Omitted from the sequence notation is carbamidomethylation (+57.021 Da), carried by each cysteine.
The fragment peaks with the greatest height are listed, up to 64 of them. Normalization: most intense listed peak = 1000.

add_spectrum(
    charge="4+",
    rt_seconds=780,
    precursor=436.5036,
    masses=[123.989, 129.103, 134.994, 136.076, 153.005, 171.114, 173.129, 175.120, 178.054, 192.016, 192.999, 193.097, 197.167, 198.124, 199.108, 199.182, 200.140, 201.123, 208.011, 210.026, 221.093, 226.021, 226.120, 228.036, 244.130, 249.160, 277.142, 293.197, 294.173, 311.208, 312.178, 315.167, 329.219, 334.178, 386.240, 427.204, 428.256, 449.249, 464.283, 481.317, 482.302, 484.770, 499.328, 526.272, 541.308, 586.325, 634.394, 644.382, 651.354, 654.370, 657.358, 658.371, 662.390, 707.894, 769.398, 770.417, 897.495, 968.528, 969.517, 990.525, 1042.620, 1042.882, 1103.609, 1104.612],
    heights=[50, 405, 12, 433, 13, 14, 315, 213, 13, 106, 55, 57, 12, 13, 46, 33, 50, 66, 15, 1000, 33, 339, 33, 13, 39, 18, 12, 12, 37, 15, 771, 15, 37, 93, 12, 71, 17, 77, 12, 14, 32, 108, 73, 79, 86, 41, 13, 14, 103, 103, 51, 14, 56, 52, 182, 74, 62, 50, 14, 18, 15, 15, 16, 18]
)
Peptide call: KSILGYLAKDKVDHR, 0.99
Formula: C78H131N23O22
Calculated mass: 1741.9839 Da
Error: +0.8 ppm
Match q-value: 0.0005
Observed mass: 1741.985 Da
Order not shown by the fragments: K1-I3
Annotation: {"312.178": "y2", "136.076": "Imm-Y", "173.129": "SI-CO internal", "175.120": "y1", "769.398": "y6", "484.770": "y8++", "654.370": "y5", "651.354": "y11++", "334.178": "LGY internal", "541.308": "y9++", "526.272": "y4", "449.249": "y7++", "499.328": "b5", "427.204": "y3", "201.123": "SI internal", "897.495": "y7", "193.097": "GY-CO internal", "662.390": "b6", "707.894": "y12++", "968.528": "y8", "200.140": "AK internal", "199.108": "b2-NH3", "244.130": "KD internal", "329.219": "b3", "221.093": "GY internal", "482.302": "b5-NH3", "315.167": "AKD internal", "311.208": "b3-H2O", "481.317": "b5-H2O", "171.114": "LG internal", "644.382": "b6-H2O", "198.124": "b2-H2O", "634.394": "a6"}

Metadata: Digestion protease: trypsin. Acquired on Q Exactive HF with HCD.